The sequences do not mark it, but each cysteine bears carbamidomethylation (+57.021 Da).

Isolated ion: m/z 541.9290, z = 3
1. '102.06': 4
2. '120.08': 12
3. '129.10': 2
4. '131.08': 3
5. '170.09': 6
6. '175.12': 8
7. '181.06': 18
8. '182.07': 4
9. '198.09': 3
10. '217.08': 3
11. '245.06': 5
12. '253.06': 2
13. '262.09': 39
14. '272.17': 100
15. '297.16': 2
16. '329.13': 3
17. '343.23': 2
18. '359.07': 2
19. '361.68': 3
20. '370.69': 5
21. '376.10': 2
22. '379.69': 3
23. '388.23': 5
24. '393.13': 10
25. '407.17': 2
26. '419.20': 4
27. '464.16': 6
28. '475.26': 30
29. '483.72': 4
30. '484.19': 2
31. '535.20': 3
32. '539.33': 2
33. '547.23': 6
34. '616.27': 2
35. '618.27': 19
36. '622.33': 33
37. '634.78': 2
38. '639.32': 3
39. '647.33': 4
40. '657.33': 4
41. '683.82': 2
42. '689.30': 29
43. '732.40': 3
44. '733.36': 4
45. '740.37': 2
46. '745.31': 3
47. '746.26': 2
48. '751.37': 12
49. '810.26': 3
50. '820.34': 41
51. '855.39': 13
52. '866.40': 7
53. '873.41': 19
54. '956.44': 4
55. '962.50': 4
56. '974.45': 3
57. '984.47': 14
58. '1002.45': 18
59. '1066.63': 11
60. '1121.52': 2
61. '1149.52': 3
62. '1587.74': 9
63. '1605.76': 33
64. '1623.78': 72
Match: EKRGGETDEFSNVR (confidence 99%)
Chemical formula: C66H106N22O26
Calculated monoisotopic mass: 1622.7649 Da
Share of listed intensity explained: 38%
Backbone bonds with an ion: 8 of 13
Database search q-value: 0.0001
Protein's organism: Homo sapiens
Fragment matches:
precursor	1623.78
y5	622.33
y4	475.26
b8	873.41
b9	1002.45
b8-H2O	855.39
Imm-F	120.08
y6	751.37
y1	175.12
y7	866.40
y3	388.23
b7-H2O^2+	370.69
a1	102.06
b6	657.33
y6-H2O	733.36
b10	1149.52
b7^2+	379.69
b6-H2O	639.32
a9	974.45
b7-H2O	740.37
a10	1121.52
y12^2+	683.82

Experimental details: organism=Homo sapiens. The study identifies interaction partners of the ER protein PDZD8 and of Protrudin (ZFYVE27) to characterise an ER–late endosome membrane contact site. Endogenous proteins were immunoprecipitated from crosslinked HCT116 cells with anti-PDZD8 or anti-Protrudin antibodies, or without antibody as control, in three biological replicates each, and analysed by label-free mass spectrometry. Recorded for this sample: strain: HCT116; material: cells; treatment: DSP crosslinking; extract: immunoprecipitation, on-bead tryptic digest. The digestion used trypsin. Instrument = Q Exactive Plus. Where isotope peaks gave a fragment's charge, it was converted to its singly charged m/z.